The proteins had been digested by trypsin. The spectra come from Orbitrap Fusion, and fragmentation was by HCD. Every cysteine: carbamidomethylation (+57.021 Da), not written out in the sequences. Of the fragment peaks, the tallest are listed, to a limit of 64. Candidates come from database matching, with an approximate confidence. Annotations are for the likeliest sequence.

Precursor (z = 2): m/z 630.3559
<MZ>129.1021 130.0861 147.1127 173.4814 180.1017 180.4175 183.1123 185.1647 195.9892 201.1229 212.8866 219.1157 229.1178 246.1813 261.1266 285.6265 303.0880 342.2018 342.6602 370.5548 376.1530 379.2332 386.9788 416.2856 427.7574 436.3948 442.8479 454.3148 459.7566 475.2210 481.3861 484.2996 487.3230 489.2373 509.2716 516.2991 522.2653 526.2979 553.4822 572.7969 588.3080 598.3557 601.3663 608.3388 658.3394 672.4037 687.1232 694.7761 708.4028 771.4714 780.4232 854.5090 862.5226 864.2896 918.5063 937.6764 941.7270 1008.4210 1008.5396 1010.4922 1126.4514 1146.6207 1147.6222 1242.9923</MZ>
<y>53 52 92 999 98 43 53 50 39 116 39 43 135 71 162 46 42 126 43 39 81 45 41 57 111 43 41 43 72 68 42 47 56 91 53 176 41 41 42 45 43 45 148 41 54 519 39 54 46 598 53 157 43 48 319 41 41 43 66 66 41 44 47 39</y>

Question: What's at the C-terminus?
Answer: K, lysine.

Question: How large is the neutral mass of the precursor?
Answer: Neutral mass = 2 × (m/z − 1.00728) = 1258.697 Da.

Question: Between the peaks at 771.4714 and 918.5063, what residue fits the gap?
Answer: Gap 147.0349: methionine (M) with oxidation, residue mass 147.0354.

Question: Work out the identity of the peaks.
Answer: 147.1127 = y1 +K | 246.1813 = y2 +V | 416.2856 = y4 +GI | 487.3230 = y5 +A | 601.3663 = y6 +N | 672.4037 = y7 +A | 771.4714 = y8 +V | 918.5063 = y9 +M(+15.99) | 459.7566 = y9(2+) | 516.2991 = y10(2+) +I | 1146.6207 = y11 +D | 229.1178 = b2 +LD | 342.2018 = b3 +I | 489.2373 = b4 +M(+15.99) | 588.3080 = b5 +V | 129.1021 = y1-18 | 130.0861 = y1-17 | 854.5090 = y9-64 | 427.7574 = y9-64(2+) | 484.2996 = y10-64(2+) | 780.4232 = b8-64 | 201.1229 = a2 | 598.3557 = precursor-64(2+) | 261.1266 = int. IM(+15.99) | 376.1530 = int. DIM(+15.99) | 475.2210 = int. DIM(+15.99)V | 1147.6222 = y11 13C

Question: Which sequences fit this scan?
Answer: LDIM(+15.99)VANAGIVK
Certainty: very high
Other possibilities: nothing close

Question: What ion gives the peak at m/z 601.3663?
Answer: The peak at m/z 601.3663 is the ion y6, which here means the last 6 residues (NAGIVK), charge 1+.

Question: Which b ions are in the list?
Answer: b2, b3, b4 and b5.